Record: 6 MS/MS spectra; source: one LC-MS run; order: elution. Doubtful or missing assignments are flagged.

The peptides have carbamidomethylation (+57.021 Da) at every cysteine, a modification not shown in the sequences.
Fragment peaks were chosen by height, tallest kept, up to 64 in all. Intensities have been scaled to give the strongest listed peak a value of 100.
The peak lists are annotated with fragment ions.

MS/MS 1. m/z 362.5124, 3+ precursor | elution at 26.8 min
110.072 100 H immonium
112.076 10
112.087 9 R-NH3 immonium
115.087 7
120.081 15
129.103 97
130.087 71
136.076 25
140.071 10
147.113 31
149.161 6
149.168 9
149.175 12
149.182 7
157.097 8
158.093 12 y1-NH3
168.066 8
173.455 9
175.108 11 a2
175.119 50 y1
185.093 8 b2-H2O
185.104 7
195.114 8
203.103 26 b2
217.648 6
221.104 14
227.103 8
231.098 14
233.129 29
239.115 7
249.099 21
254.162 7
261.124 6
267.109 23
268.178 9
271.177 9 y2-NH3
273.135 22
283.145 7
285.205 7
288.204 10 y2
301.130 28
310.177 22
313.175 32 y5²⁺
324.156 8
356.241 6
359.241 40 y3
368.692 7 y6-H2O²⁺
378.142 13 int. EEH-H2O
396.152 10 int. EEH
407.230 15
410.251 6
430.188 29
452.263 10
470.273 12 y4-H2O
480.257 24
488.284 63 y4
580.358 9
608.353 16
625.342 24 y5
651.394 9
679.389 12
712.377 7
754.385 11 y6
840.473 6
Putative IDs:
- TTEEHEALR [99%]

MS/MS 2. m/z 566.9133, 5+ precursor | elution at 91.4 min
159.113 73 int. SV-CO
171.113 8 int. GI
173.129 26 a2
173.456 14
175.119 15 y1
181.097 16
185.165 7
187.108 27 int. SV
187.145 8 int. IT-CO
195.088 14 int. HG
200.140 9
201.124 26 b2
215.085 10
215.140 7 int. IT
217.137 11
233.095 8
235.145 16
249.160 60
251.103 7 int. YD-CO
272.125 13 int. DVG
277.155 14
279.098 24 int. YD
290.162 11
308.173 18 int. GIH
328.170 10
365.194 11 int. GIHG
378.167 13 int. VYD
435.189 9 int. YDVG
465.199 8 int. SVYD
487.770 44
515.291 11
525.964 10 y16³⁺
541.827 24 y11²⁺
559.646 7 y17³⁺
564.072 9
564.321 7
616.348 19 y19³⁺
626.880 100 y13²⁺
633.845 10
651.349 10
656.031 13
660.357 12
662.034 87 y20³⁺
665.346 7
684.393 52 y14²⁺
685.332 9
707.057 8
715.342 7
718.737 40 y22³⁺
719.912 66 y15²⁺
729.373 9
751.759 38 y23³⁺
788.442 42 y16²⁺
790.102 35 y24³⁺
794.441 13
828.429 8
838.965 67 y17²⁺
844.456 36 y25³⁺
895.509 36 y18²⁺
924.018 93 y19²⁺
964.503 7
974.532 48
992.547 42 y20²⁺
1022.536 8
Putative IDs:
- ISVYDVGIHGITHADGLAVARPSGLVGR [99%]

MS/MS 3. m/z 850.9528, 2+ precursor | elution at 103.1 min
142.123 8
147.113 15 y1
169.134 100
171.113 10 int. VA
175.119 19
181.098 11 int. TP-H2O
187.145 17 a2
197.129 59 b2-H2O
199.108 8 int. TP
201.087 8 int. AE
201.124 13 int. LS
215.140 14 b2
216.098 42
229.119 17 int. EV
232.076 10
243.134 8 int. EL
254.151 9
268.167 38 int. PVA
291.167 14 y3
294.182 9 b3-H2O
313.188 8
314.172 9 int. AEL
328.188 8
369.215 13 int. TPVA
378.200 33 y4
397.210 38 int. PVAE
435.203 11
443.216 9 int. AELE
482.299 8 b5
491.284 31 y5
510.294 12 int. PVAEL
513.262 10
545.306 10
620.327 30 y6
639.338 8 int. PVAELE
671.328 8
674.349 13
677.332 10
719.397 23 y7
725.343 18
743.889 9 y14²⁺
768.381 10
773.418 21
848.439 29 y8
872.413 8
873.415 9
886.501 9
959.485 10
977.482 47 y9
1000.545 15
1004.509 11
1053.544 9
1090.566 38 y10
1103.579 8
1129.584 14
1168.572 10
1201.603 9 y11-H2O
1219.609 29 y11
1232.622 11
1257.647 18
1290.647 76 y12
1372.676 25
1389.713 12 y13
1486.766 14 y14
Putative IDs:
- LTPVAELEEVELSGSK [99%]

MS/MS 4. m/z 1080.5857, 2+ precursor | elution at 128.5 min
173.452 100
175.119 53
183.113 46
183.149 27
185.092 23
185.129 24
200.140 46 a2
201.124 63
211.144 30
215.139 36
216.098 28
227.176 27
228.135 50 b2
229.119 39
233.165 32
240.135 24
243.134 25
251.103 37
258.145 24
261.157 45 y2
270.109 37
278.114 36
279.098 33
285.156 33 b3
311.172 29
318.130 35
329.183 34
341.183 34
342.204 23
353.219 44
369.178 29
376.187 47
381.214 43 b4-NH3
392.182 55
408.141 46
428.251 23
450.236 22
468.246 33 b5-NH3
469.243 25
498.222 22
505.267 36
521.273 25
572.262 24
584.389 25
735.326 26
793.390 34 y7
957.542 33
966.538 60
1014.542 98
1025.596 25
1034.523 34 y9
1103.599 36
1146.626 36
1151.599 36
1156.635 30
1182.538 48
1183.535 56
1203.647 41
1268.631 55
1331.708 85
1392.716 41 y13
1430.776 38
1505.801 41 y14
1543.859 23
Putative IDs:
- QVGLSAVISGTLLQSMTNVNK [90%]

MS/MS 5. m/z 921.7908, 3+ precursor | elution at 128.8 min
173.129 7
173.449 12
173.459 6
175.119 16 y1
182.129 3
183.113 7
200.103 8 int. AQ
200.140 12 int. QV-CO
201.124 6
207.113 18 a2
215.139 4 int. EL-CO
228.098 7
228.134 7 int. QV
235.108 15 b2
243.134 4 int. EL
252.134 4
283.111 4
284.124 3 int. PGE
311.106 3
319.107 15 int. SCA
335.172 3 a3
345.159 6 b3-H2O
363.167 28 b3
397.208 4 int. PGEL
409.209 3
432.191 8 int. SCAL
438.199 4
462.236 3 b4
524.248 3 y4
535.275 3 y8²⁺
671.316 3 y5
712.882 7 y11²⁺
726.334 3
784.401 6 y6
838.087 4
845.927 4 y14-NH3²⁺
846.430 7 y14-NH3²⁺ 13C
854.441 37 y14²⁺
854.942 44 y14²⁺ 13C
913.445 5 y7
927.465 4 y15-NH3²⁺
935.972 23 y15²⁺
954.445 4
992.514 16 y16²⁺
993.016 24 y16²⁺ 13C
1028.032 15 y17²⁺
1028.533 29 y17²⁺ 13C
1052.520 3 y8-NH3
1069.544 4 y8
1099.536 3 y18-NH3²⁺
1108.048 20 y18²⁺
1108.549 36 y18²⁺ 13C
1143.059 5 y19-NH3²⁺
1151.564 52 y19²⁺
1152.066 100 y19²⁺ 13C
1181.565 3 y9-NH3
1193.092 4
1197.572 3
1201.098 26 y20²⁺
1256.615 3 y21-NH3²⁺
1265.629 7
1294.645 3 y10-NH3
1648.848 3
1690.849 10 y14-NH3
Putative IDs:
- YAQVSCALYPGELIERELFGYER [99%]

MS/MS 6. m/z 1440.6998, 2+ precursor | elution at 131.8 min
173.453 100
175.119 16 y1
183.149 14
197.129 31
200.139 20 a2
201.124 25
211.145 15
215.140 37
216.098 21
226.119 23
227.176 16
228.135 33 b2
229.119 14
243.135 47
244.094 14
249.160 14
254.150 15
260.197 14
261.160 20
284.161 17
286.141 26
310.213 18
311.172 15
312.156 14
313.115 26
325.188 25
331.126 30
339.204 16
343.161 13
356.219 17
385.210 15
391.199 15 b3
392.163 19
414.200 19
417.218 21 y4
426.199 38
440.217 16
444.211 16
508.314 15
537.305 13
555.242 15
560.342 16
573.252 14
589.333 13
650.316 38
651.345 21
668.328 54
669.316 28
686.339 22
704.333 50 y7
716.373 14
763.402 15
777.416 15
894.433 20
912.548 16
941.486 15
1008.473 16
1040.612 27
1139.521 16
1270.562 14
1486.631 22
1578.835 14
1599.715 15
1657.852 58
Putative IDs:
- NLYGTLAMPIYQTSTFIFDSAEQGGR [60%]
- something else [40%]

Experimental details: The biological material was derived from Fusobacterium nucleatum subsp. nucleatum ATCC 23726. Conditions of this sample: strain: ATCC 23726; material: cells; genome: NZ_CP028109.1. Proteolysis: trypsin. For these measurements the instrument was Orbitrap Fusion and fragmentation was done by HCD.